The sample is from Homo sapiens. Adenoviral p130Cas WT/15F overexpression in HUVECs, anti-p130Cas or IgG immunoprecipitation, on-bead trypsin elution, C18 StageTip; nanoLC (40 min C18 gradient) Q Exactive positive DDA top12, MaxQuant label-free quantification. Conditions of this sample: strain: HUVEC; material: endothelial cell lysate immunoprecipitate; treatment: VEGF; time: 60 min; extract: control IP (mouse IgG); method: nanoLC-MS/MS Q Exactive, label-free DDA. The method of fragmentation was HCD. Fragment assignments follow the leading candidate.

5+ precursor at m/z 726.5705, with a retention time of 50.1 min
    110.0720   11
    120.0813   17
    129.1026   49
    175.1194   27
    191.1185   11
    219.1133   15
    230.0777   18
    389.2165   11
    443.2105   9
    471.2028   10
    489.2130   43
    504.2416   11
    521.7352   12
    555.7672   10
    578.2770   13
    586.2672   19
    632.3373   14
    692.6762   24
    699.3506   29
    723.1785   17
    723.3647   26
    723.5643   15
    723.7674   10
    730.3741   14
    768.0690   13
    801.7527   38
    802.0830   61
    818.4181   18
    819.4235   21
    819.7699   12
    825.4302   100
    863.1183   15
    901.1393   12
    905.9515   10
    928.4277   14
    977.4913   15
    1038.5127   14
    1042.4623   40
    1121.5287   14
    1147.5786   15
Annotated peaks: 175.1194: y1 +R, 389.2165: y3 +VD, 504.2416: y4 +D, 632.3373: y5 +K, 818.4181: y6 +W, 1147.5786: y9 +SEL, 905.9515: y15^2, 1038.5127: y17^2 +HQ, 692.6762: y17^3, 730.3741: y18^3 +L, 768.0690: y19^3 +L, 801.7527: y20^3 +T, 825.4302: y21^3 +A, 863.1183: y22^3 +I, 901.1393: y23^3 +N, 977.4913: y25^3 +ND, 489.2130: b4, 586.2672: b5 +P, 699.3506: b6 +L, 928.4277: b8 +ND, 1042.4623: b9 +N, 521.7352: b9^2, 578.2770: b10^2 +I, 471.2028: b4-H2O, 230.0777: internal ND, 110.0720: immonium H, 120.0813: immonium F, 802.0830: y20^3 isotope
Top candidate: KNMDPLNDNIATLLHQSSDKFVSELWKDVDR [0.99]
Modifications: none
Formula: C158H250N44O52S
Calculated monoisotopic mass: 3627.7991 Da
Share of listed intensity explained: 75%
Residues the ladder does not order: K1-D4, N7-D8, H15-Q16, S17-V22, S23-L25, V29-D30